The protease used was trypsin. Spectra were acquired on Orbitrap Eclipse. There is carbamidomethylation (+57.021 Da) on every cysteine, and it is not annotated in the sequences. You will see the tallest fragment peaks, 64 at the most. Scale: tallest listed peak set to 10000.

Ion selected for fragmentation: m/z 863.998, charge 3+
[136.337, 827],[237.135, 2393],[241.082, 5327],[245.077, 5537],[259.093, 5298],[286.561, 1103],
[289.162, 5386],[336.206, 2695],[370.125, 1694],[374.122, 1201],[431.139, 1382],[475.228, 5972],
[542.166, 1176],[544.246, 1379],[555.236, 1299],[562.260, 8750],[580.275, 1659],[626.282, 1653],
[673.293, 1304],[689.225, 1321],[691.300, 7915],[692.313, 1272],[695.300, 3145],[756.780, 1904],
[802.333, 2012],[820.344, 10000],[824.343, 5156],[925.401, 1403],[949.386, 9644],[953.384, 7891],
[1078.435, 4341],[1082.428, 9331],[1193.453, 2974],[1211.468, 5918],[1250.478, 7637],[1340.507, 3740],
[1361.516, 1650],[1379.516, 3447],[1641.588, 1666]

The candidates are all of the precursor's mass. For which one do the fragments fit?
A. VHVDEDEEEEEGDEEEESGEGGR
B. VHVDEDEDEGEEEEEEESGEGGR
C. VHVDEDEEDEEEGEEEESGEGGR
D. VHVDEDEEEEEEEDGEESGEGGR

A - VHVDEDEEEEEGDEEEESGEGGR.

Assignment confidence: 0.99
Assigned peaks: 237.135 = b2 | 241.082 = int. EE-H2O | 245.077 = int. DE | 259.093 = int. EE | 289.162 = y3 | 336.206 = b3 | 374.122 = int. EDE | 431.139 = int. EEGD | 475.228 = y5 | 544.246 = y6-H2O | 562.260 = y6 | 580.275 = b5 | 673.293 = y7-H2O | 691.300 = y7 | 695.300 = b6 | 756.780 = b13++ | 802.333 = y8-H2O | 820.344 = y8 | 824.343 = b7 | 949.386 = y9 | 953.384 = b8 | 1078.435 = y10 | 1082.428 = b9 | 1193.453 = y11 | 1211.468 = b10 | 1250.478 = y12 | 1340.507 = b11 | 1361.516 = y13-H2O | 1379.516 = y13 | 1641.588 = b14